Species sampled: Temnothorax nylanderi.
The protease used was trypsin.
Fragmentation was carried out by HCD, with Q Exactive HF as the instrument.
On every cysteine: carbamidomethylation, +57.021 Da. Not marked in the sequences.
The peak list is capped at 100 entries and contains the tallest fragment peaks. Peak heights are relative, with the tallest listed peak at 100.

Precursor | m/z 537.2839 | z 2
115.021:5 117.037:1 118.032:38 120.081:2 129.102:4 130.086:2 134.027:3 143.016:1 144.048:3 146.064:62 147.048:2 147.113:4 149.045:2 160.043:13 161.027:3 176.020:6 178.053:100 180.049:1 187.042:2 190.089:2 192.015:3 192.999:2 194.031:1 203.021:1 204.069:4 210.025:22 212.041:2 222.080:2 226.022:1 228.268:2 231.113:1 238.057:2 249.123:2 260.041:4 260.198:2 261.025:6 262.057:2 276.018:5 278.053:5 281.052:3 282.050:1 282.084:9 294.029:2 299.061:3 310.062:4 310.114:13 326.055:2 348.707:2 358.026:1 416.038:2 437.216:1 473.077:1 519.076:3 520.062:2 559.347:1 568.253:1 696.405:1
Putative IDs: {"EFTHAVELK": "fairly high, 90%"}
PTMs: none; Formula: C49H76N12O15; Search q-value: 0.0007
Peaks accounted for:
147.113  y1
129.102  y1-H2O
249.123  a2
130.086  y1-NH3
260.198  y2
120.081  immonium F
348.707  y6++
559.347  y5
568.253  b5-H2O
696.405  y6